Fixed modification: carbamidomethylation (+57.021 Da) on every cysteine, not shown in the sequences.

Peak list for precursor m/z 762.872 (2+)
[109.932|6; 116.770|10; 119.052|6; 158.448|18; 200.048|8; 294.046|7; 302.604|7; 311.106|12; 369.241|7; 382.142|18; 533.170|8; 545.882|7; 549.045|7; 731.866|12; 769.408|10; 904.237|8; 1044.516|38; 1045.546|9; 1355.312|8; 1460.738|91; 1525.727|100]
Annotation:
ion	m/z
b2+	311.106
b3+	382.142
y7+	769.408
y9+	1044.516
Candidate sequences:
  M[Oxidation]YAVFQSGGKQHR [90%]
Monoisotopic mass: 1523.7303 Da
Intensity explained: 19%
Protein: Large ribosomal subunit protein bL21 (rplU, P0AG49)
Order not fixed by the main ion series: M1-Y2, F5-Q6, S7-R13

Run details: In terms of species, the sample is from Escherichia coli. Digestion was done with trypsin. Note that the instrument was Q Exactive Plus. Fragments with a clear isotope pattern were recalculated as singly charged ions.